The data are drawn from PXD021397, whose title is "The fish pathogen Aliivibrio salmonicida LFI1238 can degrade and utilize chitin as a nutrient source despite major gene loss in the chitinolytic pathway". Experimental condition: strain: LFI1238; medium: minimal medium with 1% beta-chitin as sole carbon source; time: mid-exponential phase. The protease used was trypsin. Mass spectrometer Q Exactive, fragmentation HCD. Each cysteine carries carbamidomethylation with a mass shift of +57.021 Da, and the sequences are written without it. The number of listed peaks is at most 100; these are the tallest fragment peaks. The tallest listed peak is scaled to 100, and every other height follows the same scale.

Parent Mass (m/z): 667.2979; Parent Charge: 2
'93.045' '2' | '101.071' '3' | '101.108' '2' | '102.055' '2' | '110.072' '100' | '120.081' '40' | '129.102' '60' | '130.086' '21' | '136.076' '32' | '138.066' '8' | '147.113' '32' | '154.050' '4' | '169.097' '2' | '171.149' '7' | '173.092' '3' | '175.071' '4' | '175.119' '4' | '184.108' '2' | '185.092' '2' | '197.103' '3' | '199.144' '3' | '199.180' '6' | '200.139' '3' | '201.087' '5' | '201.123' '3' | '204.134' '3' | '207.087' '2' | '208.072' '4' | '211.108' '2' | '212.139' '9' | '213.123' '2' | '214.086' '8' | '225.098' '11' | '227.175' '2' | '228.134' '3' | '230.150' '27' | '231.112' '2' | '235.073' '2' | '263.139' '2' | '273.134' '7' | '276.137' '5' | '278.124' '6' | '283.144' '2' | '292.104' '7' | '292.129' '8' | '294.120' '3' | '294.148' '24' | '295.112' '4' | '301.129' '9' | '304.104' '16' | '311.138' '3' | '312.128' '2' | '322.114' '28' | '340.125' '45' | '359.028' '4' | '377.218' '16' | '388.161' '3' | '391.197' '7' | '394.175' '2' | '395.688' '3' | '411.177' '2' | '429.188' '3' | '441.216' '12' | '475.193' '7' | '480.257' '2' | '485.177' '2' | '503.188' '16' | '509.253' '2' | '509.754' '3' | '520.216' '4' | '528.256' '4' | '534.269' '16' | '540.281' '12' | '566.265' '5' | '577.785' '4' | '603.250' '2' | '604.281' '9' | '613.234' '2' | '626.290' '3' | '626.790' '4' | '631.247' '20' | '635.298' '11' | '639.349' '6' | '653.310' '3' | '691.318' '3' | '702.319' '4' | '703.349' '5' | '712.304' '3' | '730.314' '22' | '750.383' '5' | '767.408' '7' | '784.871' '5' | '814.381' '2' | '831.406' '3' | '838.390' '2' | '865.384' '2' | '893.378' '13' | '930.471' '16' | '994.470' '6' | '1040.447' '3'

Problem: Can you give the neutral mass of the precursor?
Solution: Neutral mass: 1332.581 Da; formula: (m/z − 1.00728) × 2.

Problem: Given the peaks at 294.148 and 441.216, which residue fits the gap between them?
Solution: The gap comes to 147.068. The residue that fits is phenylalanine (F), residue mass 147.068.

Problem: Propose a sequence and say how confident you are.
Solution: DSHYQVYFM(ox)K
Match confidence: firm

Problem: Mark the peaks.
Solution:
101.071  imm Q
101.108  imm K
110.072  imm H
120.081  imm F
129.102  y1-18
130.086  y1-17
136.076  imm Y
147.113  y1
175.071  a2
197.103  SH-28 internal
200.139  QV-28 internal
207.087  SH-18 internal
225.098  SH internal
228.134  QV internal
230.150  y2-64
263.139  VY internal
273.134  HY-28 internal
276.137  y2-18
283.144  YF-28 internal
292.129  YQ internal
294.148  y2
295.112  FM(ox) internal
301.129  HY internal
311.138  YF internal
312.128  a3
322.114  b3-18
340.125  b3
377.218  y3-64
388.161  SHY internal
391.197  YQV internal
429.188  HYQ internal
441.216  y3
475.193  a4
485.177  b4-18
503.188  b4
528.256  HYQV internal
534.269  y8-64(2+)
540.281  y4-64
566.265  y8(2+)
603.250  a5
604.281  y4
613.234  b5-18
631.247  b5
635.298  precursor-64(2+)
639.349  y5-64
702.319  a6
703.349  y5
712.304  b6-18
730.314  b6
767.408  y6-64
814.381  y6-17
831.406  y6
865.384  a7
893.378  b7
930.471  y7-64
994.470  y7
1040.447  b8